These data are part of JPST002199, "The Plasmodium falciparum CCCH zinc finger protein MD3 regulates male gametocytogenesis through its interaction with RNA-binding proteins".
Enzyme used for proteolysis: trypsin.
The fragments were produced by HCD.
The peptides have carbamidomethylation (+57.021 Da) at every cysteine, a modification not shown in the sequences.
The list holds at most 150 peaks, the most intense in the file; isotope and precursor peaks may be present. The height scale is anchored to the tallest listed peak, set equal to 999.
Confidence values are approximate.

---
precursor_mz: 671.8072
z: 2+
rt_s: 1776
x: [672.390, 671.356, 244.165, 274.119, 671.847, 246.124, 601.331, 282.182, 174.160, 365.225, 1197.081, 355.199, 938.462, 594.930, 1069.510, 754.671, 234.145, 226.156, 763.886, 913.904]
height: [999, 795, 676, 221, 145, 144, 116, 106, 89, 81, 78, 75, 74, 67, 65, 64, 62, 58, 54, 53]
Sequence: SWMAQYNDLSK
Match confidence: 90%
Mods: none | Monoisotopic mass: 1341.6023 Da | Precursor error: -1.9 ppm | Share of listed intensity explained: 14% | Backbone bonds with an ion: 3 of 10 | Measured neutral mass: 1341.600 Da
Peak annotations: b2+ 274.119, a2+ 246.124, y8+ 938.462, y9+ 1069.510, y2+ 234.145